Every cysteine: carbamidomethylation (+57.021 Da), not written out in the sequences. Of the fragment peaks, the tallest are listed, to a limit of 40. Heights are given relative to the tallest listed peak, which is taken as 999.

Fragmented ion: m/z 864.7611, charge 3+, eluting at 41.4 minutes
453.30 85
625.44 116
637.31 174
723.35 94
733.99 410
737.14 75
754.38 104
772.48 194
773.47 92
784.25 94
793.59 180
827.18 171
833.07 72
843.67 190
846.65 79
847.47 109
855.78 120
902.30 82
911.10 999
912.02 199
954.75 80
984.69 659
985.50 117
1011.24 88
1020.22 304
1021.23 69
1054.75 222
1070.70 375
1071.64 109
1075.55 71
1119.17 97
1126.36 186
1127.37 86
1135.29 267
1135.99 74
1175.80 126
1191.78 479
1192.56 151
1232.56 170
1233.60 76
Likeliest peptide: PILETAFPAGEPHPSPLDSIM[Oxidation]SNR (prob. 90%)
Elemental formula: C114H178N30O37S; Precursor error: -2.9 ppm; Backbone bonds with an ion: 9 of 23; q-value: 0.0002; Observed mass: 2591.261 Da
Marked peaks: y6 at 723.35; y11 at 1232.56; y13++ +PH at 733.99; y15++ +GE at 827.18; y17++ +PA at 911.10; y18++ +F at 984.69; y19++ +A at 1020.22; y20++ +T at 1070.70; y22++ +LE at 1191.78; b4 at 453.30; b6 +TA at 625.44; b7 +F at 772.48; b7-H2O at 754.38; y21++ or y10 at 1135.29; b7 13C at 773.47; y11 13C at 1233.60

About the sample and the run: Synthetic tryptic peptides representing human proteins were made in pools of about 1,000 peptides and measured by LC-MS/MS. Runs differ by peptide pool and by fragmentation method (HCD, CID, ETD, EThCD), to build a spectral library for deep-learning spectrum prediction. Sample conditions: run type: standard; material: synthetic tryptic peptide pool. Fragment spectra were generated by CID and measured on Orbitrap Fusion ETD. Expect fragment mass errors of up to 0.5 m/z. Material: synthetic peptides.